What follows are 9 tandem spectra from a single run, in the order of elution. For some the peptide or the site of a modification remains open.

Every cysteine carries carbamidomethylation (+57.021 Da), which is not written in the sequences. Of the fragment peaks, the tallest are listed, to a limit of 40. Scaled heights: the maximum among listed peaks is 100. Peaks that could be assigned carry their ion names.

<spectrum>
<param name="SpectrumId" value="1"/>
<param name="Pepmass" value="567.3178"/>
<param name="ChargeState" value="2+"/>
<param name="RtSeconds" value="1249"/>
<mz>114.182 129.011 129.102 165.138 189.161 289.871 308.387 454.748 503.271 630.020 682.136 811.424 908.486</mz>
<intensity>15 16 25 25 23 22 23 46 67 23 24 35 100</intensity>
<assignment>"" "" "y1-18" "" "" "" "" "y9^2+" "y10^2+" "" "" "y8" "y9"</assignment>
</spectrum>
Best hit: KPPPSPQPTGK - high
Bond coverage: 3 of 10
Neutral mass: 1132.621 Da

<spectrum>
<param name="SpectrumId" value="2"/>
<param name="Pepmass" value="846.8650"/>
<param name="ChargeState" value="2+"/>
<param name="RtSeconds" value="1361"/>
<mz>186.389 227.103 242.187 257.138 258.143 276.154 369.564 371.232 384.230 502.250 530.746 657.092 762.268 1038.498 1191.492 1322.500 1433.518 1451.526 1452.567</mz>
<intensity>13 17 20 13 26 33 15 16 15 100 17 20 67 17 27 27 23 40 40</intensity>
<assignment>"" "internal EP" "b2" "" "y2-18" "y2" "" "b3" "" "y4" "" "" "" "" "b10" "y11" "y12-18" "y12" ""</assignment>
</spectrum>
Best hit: LKECEDASEEPEEK - high
Bond coverage: 4 of 13
Neutral mass: 1691.715 Da

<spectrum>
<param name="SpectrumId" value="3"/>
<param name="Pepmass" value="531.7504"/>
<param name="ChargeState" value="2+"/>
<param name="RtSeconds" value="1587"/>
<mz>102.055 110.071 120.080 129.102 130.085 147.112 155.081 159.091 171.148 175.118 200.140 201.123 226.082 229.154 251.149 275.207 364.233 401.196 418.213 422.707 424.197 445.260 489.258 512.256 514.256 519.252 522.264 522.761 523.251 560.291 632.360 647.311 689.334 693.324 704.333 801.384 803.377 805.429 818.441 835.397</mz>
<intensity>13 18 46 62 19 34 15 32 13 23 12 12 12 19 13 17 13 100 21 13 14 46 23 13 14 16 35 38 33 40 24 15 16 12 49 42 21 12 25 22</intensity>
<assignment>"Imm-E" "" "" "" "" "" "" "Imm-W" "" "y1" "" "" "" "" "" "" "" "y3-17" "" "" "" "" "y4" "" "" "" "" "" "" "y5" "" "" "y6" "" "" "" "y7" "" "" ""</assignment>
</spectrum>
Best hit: ASTNEAAWGR - very high
Bond coverage: 5 of 9
Neutral mass: 1061.486 Da

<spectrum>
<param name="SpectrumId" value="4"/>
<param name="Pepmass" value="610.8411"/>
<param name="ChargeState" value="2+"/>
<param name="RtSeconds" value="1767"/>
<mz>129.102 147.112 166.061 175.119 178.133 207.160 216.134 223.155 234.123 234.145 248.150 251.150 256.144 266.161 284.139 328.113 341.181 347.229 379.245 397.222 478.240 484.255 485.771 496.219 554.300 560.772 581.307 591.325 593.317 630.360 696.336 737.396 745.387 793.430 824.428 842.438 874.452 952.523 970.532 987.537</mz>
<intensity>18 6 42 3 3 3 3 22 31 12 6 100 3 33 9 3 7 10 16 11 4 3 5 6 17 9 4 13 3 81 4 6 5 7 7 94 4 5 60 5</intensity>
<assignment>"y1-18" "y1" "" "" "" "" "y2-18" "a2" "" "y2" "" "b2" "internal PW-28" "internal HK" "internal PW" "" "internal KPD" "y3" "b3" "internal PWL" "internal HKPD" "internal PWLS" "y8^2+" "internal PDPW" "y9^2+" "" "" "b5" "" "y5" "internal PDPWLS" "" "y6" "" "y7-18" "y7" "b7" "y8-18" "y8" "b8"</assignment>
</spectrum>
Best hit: IHKPDPWLSK - very high
Bond coverage: 8 of 9
Neutral mass: 1219.668 Da

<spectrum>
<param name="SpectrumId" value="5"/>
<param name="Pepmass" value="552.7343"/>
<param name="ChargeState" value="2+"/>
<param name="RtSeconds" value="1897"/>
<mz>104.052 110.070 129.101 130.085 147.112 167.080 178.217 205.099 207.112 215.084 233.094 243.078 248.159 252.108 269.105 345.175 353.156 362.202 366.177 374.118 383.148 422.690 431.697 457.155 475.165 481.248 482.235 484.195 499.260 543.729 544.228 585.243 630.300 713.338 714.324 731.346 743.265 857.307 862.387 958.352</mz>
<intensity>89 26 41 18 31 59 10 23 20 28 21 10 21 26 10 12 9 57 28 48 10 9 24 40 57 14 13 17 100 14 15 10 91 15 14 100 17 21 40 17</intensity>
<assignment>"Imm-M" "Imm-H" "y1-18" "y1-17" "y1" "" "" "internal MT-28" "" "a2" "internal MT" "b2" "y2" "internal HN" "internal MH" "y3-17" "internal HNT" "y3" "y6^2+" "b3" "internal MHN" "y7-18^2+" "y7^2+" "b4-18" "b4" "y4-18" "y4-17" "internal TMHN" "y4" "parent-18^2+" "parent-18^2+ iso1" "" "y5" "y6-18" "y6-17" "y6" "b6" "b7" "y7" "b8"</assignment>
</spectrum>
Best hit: [Gln->pyro-Glu]-QMMTMHNTK - very high
Bond coverage: 7 of 8
Neutral mass: 1103.454 Da

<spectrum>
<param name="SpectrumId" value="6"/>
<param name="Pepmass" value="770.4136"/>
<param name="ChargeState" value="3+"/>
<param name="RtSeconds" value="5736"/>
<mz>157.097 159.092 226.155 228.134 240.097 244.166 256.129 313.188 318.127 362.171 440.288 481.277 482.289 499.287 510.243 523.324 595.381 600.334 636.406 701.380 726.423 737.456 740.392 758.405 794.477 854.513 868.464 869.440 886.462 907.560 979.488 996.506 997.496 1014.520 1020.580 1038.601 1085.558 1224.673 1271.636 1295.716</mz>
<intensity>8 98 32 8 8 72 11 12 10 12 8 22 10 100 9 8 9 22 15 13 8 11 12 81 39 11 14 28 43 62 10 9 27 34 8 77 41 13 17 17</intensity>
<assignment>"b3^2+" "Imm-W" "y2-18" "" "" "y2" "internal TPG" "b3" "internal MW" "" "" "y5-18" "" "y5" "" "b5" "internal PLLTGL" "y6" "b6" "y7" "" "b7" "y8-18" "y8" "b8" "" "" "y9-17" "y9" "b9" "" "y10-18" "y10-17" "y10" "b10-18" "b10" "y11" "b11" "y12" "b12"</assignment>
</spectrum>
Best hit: SPKPLLTGLMWAQQGTTPGTPK - very high
Bond coverage: 15 of 21
Neutral mass: 2308.219 Da

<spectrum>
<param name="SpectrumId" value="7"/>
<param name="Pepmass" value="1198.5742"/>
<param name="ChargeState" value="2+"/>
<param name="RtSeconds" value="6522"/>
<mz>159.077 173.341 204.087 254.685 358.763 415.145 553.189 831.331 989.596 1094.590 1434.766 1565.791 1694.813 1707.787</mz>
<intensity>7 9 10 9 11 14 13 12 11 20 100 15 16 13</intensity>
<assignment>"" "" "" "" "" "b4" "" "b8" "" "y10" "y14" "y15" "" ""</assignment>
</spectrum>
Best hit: [Gln->pyro-Glu]-QESSSSLEMPSGVALEEGAHVLR - low
Neutral mass: 2395.134 Da

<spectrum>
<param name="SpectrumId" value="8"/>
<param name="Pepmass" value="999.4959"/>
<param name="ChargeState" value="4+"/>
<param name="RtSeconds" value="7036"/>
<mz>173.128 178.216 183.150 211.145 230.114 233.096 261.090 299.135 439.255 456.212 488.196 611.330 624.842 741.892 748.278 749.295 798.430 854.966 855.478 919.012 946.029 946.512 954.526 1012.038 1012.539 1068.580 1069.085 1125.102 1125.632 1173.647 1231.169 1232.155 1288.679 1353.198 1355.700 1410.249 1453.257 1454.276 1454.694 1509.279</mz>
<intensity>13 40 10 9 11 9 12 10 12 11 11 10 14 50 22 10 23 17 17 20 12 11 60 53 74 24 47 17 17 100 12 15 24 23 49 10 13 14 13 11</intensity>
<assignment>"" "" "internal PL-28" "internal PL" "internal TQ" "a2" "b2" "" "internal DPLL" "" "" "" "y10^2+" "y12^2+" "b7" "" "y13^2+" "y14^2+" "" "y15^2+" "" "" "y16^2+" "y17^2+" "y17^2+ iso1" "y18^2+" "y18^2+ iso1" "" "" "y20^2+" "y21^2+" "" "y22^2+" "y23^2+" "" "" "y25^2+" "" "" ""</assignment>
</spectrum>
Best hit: MEDGSLDITQSIEDDPLLDAQLLPHHSLQAHFRPR - high
Bond coverage: 15 of 34
Neutral mass: 3993.954 Da

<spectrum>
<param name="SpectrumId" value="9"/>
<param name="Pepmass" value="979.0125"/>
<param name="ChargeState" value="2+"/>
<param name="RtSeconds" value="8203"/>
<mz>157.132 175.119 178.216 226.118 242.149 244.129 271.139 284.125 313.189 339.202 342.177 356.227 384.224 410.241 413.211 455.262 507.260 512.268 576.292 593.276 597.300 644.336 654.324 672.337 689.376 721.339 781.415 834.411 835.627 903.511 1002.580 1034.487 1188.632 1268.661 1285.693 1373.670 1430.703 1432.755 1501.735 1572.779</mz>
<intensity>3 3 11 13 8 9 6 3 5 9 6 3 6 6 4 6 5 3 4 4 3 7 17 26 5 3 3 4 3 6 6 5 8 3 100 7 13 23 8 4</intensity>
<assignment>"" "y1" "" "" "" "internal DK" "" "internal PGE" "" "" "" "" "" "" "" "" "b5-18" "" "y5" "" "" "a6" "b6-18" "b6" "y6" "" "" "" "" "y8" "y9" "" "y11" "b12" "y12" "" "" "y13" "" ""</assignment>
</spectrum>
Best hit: [Gln->pyro-Glu]-QGLDKFPGEVTLLCGIAR - high
Bond coverage: 8 of 17
Neutral mass: 1956.010 Da
Likely also present: ALGAAAAGPELAELQEMWK, 2+, precursor 978.50. Ions: 242.149 -> b3, 313.189 -> b4, 384.224 -> b5, 455.262 -> b6, 593.276 -> y4, 721.339 -> y5, 1373.670 -> y11, 1430.703 -> y12, 1501.735 -> y13, 1572.779 -> y14

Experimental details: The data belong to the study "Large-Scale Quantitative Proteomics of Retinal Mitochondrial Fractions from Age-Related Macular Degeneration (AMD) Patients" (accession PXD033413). The material is from Homo sapiens. The enzyme used for digestion was trypsin. The spectra were recorded on Orbitrap Fusion Lumos.